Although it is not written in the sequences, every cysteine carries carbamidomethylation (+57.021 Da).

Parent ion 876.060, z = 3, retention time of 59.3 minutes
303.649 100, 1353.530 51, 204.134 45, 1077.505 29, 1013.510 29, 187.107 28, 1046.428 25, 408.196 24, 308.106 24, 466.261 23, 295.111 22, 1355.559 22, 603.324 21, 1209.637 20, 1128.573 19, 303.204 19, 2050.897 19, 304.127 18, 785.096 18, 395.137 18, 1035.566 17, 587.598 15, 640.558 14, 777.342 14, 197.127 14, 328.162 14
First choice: FCSLCHATFNDPVM(+15.99)AQQHYVGK (probable)
Mods: oxidation on M14 | Theoretical neutral mass: 2625.1563 Da | Bond coverage: 8 of 21 | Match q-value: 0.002 | From protein: Zinc finger protein 346 (ZNF346, Q9UL40) | Organism: Homo sapiens | Neutral mass: 2625.158 Da | Residues the ladder does not order: F1-C2, L4-D11, P12-V13, M14-Q17, G21-K22
Explained peaks:
m/z 204.134: y2
m/z 303.204: y3
m/z 466.261: y4
m/z 603.324: y5
m/z 1077.505: y9
m/z 308.106: b2
m/z 395.137: b3
m/z 1353.530: b11
m/z 187.107: y2-NH3
m/z 1013.510: y9-CH4SO
m/z 1209.637: y11-CH4SO
m/z 328.162: int(AQQ)

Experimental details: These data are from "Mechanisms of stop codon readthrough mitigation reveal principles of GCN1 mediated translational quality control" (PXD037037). Organisms in this study: Caenorhabditis elegans and Homo sapiens. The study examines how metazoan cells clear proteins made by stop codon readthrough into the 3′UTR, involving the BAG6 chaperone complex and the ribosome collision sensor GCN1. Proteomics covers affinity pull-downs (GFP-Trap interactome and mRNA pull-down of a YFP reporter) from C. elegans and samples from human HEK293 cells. Peptides were produced with trypsin as the protease. Fragmentation was carried out by HCD, with Q Exactive HF as the instrument.